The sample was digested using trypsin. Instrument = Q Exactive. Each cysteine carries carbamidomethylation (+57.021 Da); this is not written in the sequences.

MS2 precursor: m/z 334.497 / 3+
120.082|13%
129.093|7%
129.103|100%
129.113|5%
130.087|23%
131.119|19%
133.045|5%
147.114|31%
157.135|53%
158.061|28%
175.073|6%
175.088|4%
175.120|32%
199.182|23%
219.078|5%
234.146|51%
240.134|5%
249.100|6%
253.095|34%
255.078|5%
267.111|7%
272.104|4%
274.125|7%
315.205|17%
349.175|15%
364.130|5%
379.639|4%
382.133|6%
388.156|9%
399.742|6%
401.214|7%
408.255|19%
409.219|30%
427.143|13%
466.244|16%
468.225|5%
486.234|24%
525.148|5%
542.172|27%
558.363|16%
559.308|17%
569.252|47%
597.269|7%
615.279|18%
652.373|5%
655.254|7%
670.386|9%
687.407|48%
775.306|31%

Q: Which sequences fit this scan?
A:
* LLCEHDSK (prob. 0.99)

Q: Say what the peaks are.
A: 129.103: y1-H2O, 234.146: y2, 775.306: y6, 147.114: y1, 542.172: int CEHD, 486.234: y4, 199.182: a2, 130.087: y1-NH3, 615.279: y5, 349.175: y3, 427.143: int CEH, 388.156: y6^2, 597.269: y5-H2O, 133.045: Imm-C(cam), 468.225: y4-H2O, 175.088: y3^2, 379.639: y6-NH3^2

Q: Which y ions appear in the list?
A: y1, y2, y3, y4, y5 and y6.

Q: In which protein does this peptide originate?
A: Protein arginine N-methyltransferase 1.5 (PMRT15, Q8GWT4), residues 187 to 194; it is shared, with other genes numbering 3.

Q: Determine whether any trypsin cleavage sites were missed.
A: Zero missed sites.